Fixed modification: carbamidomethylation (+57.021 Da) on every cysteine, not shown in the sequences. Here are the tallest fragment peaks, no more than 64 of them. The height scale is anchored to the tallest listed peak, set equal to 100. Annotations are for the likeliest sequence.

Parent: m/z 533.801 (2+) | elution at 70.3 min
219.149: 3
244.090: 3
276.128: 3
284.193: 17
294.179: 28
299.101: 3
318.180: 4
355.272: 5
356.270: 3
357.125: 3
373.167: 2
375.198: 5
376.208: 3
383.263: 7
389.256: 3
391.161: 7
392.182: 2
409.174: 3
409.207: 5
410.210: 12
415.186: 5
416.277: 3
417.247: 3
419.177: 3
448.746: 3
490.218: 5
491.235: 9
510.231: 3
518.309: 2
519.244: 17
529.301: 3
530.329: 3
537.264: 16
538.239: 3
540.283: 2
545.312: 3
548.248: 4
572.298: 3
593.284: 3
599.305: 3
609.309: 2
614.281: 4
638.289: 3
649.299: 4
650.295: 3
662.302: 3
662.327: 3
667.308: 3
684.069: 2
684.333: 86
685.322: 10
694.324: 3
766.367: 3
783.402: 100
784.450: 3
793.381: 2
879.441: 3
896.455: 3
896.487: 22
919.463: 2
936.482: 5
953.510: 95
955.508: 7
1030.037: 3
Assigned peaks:
244.090	QD internal
284.193	b3
294.179	y2
355.272	a4
375.198	VFQ internal
383.263	b4
391.161	FQD internal
392.182	y3-NH3
409.207	y3
417.247	GIVF internal
448.746	y7^2+
530.329	b5
537.264	y4
667.308	y5-NH3
684.333	y5
766.367	y6-NH3
783.402	y6
896.487	y7
936.482	y8-NH3
953.510	y8
Putative peptide: IGIVFQDFK (99%)
Modified residues: none
Molecular formula: C52H79N11O13
Calculated mass: 1065.5859 Da
Intensity explained: 71%
Backbone bonds with an ion: 7 of 8
Observed mass: 1065.587 Da
Stretches of unproven order: F8-K9

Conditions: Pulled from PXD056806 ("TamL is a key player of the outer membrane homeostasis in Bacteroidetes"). The sample was obtained from Flavobacterium johnsoniae. Sample conditions: medium: CYE medium. Proteolysis was carried out with trypsin. Note that the instrument was timsTOF Pro.